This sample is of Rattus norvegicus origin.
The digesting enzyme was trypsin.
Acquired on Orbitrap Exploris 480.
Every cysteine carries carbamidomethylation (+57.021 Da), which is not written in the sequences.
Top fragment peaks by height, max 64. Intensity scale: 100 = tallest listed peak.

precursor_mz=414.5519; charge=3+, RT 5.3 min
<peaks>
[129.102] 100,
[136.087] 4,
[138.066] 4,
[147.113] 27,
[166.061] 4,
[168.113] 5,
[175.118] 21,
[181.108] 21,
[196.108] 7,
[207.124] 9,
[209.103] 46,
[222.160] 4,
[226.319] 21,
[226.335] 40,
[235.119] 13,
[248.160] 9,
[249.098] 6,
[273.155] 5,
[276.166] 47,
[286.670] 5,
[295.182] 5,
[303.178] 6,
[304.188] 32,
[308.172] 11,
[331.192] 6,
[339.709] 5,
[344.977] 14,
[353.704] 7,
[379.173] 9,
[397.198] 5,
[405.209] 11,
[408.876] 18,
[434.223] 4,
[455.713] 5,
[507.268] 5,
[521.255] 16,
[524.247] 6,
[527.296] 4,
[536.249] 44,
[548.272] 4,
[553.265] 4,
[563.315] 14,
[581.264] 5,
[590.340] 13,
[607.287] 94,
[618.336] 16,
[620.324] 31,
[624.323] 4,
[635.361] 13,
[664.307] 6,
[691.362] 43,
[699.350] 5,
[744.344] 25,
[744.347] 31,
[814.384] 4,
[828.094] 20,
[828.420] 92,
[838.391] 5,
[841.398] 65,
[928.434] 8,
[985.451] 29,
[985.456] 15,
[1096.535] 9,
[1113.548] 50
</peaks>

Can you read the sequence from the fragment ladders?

With a charge of 3+, the precursor at m/z 414.5519 amounts to 1240.634 Da as a neutral molecule.

y-ion ladder, read starting at the C-terminus, from H2O plus a proton (19.018):
y1 175.118: +156.100 = R
y2 276.166: +101.048 = T
y3 405.209: +129.043 = E
y4 536.249: +131.040 = M
y5 607.287: +71.038 = A
y6 744.347: +137.060 = H
y7 841.398: +97.051 = P
y8 928.434: +87.036 = S
y9 985.451: +57.017 = G
y10 1113.548: +128.097 = K
Subtracting the last y ion from MH+: 128.09 = K

So the match is KKGSPHAMETR, and its mass works out to 1240.635 Da.

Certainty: 99%
Fragment annotation: 129.10: b2 2+, 175.12: y1, 207.12: internal PH-CO, 235.12: internal PH, 273.16: internal KGS, 276.17: y2, 353.70: b7 2+, 379.17: internal GSPH, 405.21: y3, 408.88: prec-NH3 3+, 455.71: y8-H2O 2+, 536.25: y4, 548.27: y10-H2O 2+, 607.29: y5, 618.34: b6-NH3, 635.36: b6, 744.35: y6, 841.40: y7, 928.43: y8, 985.45: y9, 1113.55: y10
Likely interfering peptide: HAVSEGTK, charge 2, m/z 414.71; its peaks: 147.11: y1, 209.10: b2, 248.16: y2, 308.17: b3, 434.22: y4, 521.26: y5, 524.25: b5, 581.26: b6, 620.32: y6, 691.36: y7